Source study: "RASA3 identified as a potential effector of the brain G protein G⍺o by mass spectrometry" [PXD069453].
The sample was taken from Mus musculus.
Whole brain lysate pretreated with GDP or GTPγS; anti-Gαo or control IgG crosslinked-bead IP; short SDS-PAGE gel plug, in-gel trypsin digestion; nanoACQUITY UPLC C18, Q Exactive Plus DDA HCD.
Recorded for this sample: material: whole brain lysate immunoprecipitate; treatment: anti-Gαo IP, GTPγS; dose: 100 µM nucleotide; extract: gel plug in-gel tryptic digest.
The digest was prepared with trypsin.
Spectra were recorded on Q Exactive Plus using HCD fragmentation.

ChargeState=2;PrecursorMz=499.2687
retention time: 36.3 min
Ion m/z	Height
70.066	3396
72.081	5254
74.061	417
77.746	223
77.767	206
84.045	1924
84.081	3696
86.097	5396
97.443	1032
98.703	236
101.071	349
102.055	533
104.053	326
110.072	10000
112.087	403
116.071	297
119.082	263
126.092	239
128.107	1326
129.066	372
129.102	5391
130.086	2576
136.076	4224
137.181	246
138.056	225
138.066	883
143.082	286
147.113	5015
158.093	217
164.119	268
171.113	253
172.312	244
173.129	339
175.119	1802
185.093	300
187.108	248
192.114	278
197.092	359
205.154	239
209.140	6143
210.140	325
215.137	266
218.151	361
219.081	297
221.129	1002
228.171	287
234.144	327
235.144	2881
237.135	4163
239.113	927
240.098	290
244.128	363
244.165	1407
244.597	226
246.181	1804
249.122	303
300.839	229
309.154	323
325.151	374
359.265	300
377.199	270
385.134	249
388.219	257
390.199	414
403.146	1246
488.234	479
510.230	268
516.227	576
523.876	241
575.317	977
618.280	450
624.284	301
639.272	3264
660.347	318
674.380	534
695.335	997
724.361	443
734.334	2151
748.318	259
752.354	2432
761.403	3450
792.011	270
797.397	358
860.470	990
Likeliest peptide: HVSGEEIVK, 99%
Elemental formula: C43H72N12O15
Theoretical neutral mass: 996.5240 Da
Precursor error: -1.2 ppm
Intensity explained: 63%
Protein match: Dedicator of cytokinesis protein 3 (Dock3, Q8CIQ7)
Order not shown by the fragments: S3-E5
Peaks accounted for: 147.113 is y1, 246.181 is y2, 359.265 is y3, 761.403 is y7, 860.470 is y8, 237.135 is b2, 510.230 is b5, 639.272 is b6, 752.354 is b7, 129.102 is y1-H2O, 130.086 is y1-NH3, 228.171 is y2-H2O, 209.140 is a2, 724.361 is a7, 187.108 is internal VS, 244.128 is internal VSG, 403.146 is internal SGEE, 72.081 is V immonium, 84.045 is E-H2O immonium, 84.081 is K-NH3 immonium, 86.097 is L/I immonium, 102.055 is E immonium, 110.072 is H immonium